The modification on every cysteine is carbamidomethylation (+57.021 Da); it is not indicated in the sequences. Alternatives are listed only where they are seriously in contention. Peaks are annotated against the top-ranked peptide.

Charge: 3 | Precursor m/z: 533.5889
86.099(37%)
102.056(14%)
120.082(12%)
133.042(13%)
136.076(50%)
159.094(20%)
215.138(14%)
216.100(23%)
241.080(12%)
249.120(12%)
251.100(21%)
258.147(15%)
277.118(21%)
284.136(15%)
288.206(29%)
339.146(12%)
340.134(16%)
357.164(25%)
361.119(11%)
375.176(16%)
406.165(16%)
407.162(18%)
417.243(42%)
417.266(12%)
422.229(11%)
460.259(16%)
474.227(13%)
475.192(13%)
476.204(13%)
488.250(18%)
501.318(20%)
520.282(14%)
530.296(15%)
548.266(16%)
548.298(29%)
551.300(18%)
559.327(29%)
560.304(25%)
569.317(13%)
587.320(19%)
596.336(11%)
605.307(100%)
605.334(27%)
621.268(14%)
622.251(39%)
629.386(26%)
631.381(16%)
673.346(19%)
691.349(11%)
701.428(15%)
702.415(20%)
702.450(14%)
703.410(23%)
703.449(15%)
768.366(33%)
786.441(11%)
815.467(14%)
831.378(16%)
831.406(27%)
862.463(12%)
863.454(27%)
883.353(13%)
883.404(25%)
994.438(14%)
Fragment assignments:
mz,ion
605.31,y5
136.08,imm Y
417.24,y3
86.10,imm L/I
768.37,y6
559.33,a5
288.21,y2
883.40,y7
159.09,imm W
587.32,b5
488.25,b4
831.38,b7
102.06,imm E
994.44,b8
569.32,b5-H2O
Shortlist:
- WSTLVEDYGMELR, 0.99
Calculated mass: 1597.7446 Da
Explained intensity: 35%
Backbone bonds with an ion: 7 of 12
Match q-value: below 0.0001
Species: Homo sapiens
Precursor neutral mass: 1597.745 Da

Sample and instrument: Sample origin: Homo sapiens. Sample details: material: induced pluripotent stem cells; strain: 32R1-P32. Digested with trypsin. The spectra were recorded on TripleTOF 5600.